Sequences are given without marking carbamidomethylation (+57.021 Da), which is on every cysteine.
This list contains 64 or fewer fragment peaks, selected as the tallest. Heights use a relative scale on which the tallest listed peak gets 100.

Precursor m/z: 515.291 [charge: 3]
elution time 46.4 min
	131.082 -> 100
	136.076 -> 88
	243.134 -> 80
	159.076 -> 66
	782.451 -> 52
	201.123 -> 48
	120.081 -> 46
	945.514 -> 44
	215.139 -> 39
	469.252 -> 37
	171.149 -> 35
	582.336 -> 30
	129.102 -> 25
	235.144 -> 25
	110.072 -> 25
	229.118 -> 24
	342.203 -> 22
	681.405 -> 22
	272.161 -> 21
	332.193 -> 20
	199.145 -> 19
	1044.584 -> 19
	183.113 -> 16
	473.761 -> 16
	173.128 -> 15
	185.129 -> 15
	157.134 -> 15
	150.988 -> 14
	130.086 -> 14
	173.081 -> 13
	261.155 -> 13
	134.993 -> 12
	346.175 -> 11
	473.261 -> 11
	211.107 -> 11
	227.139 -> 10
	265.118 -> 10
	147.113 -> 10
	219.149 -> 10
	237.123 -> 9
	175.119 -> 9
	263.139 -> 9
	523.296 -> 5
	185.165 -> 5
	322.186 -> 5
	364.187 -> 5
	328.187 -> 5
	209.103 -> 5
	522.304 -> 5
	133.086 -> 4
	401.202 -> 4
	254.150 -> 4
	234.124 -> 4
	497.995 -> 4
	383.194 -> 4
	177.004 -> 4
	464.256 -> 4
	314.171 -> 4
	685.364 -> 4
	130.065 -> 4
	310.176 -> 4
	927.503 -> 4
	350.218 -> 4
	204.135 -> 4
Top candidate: SALEVVYTVLHAGGK
Reliability: almost certain
PTMs: none
Theoretical neutral mass: 1542.8406 Da
Bond coverage: 13 of 14
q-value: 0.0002
Protein: DNA gyrase subunit B (gyrB, C7GCK2)
Residues: 95-109
Neutral mass: 1542.851 Da
Fragment annotation: 147.113: y1; 204.135: y2; 261.155: y3; 131.082: y3++; 332.193: y4; 469.252: y5; 582.336: y6; 681.405: y7; 782.451: y8; 945.514: y9; 473.261: y9++; 1044.584: y10; 159.076: b2; 272.161: b3; 401.202: b4; 129.102: y1-H2O; 130.086: y1-NH3; 927.503: y9-H2O; 464.256: y9-H2O++; 254.150: b3-H2O; 383.194: b4-H2O; 157.134: int(AL-CO); 171.149: int(VV-CO); 173.128: int(TV-CO); 183.113: int(TV-H2O); 185.129: int(AL); 199.145: int(VV); 201.123: int(TV); 209.103: int(HA); 211.107: int(EV-H2O); 215.139: int(LE-CO); 229.118: int(EV); 235.144: int(VY-CO); 237.123: int(YT-CO); 243.134: int(LE); 263.139: int(VY); 265.118: int(YT); 310.176: int(EVV-H2O); 314.171: int(ALE); 322.186: int(LHA); 328.187: int(EVV); 342.203: int(LEV); 346.175: int(VYT-H2O); 350.218: int(VLH); 364.187: int(VYT); 110.072: H immonium; 136.076: Y immonium

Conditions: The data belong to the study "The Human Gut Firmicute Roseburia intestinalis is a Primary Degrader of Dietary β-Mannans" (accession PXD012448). Sample species: Roseburia intestinalis L1-82. Digestion of the proteins employed trypsin. Mass spectrometer: Q Exactive. Fragmentation method: HCD.